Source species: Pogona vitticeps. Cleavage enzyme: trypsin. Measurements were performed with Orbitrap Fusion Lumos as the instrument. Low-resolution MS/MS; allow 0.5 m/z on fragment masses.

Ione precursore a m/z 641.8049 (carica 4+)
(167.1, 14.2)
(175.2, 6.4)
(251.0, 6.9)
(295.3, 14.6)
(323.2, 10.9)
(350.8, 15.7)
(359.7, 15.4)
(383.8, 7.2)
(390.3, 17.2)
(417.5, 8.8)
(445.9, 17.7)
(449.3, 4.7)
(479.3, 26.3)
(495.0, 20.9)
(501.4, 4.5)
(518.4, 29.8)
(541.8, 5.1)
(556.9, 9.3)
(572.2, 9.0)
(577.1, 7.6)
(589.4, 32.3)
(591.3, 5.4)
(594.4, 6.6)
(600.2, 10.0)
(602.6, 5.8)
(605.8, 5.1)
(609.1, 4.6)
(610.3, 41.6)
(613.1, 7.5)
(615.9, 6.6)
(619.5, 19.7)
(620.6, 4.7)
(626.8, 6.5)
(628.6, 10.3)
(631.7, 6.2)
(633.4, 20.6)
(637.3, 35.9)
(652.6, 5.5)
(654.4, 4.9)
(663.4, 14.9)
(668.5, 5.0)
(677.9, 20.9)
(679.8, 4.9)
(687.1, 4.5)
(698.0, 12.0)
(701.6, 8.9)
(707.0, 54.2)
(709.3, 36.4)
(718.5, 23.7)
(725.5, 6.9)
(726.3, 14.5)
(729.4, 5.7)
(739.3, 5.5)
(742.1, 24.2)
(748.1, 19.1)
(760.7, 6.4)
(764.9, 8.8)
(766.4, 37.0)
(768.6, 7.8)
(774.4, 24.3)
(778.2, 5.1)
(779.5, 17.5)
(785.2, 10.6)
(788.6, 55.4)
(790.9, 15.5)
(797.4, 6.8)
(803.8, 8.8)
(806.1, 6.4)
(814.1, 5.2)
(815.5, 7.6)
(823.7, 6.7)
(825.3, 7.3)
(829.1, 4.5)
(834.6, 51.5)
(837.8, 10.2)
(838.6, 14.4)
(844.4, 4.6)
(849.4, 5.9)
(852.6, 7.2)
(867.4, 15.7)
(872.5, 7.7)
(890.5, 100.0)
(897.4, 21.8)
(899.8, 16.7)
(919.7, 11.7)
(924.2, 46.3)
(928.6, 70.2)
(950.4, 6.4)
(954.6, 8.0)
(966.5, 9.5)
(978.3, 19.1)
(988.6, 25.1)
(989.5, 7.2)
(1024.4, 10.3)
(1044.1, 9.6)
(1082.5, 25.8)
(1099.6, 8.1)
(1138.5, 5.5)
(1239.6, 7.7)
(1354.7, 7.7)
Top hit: no confident match